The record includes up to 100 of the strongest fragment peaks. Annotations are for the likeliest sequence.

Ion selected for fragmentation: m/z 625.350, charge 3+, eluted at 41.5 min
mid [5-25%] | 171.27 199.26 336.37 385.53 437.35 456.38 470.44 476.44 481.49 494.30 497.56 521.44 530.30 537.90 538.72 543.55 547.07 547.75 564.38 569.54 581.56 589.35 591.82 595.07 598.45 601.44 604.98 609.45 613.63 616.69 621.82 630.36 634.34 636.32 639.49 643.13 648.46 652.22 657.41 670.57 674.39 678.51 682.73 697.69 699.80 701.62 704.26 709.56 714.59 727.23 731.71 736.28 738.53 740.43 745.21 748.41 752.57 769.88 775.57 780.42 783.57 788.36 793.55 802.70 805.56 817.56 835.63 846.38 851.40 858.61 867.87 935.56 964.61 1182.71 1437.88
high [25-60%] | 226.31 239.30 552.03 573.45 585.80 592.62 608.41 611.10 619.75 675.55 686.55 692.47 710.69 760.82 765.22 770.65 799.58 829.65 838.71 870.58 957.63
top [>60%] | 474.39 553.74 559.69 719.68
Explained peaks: 474.39 y4, 573.45 y5, 686.55 y6, 799.58 y7, 870.58 y8, 957.63 y9, 543.55 y10^2, 1437.88 y14, 719.68 y14^2, 838.71 y16^2, 559.69 y16^3, 199.26 b2, 336.37 b3, 437.35 b4, 692.47 b7, 595.07 b12^2, 456.38 y4-18, 710.69 y14-18^2, 674.39 b7-18, 171.27 a2, 591.82 y11^2 or y17^3, 619.75 parent-18^3
Best hit: TPHTPGTPKSAILVPTEK
Confidence: 99%
Molecular formula: C84H140N22O26
Calculated monoisotopic mass: 1873.0309 Da
Intensity explained: 35%
Bond coverage: 11 of 17
Measured neutral mass: 1873.028 Da

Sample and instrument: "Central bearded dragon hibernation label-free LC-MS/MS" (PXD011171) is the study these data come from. Taxon: Pogona vitticeps. Digestion of the proteins employed trypsin. The experiment used Orbitrap Fusion Lumos as its mass spectrometer. Low-resolution MS/MS; allow 0.5 m/z on fragment masses.